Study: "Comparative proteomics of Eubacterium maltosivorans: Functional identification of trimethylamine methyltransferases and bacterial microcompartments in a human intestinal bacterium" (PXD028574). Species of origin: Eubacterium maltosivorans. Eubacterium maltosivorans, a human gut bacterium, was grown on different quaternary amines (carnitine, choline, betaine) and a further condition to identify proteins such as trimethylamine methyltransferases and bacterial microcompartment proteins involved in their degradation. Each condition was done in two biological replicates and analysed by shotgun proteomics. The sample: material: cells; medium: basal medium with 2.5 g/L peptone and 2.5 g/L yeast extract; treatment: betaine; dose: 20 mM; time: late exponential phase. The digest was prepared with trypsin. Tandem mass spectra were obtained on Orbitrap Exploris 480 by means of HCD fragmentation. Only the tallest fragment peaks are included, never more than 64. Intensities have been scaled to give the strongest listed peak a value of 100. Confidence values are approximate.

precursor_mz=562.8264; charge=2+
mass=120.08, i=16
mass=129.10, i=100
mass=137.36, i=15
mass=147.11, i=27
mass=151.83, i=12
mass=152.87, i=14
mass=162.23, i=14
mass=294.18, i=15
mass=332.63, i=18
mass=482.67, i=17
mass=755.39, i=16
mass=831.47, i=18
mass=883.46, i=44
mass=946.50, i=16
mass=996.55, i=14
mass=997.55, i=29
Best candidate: KLKNEAFFK
ID confidence: 99%
Elemental formula: C54H85N13O13; Precursor error: -0.7 ppm; Intensity explained: 61%; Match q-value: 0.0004; Source protein: Glu/Leu/Phe/Val dehydrogenase (CPZ25_019405, A0A4P9CF56); Residues: 89-97; Organism: Eubacterium maltosivorans; Residues whose order the peaks leave open: K3-F7
Identified fragments:
  120.08 imm F
  129.10 y1-H2O
  147.11 y1
  294.18 y2
  831.47 b7
  883.46 y7
  996.55 y8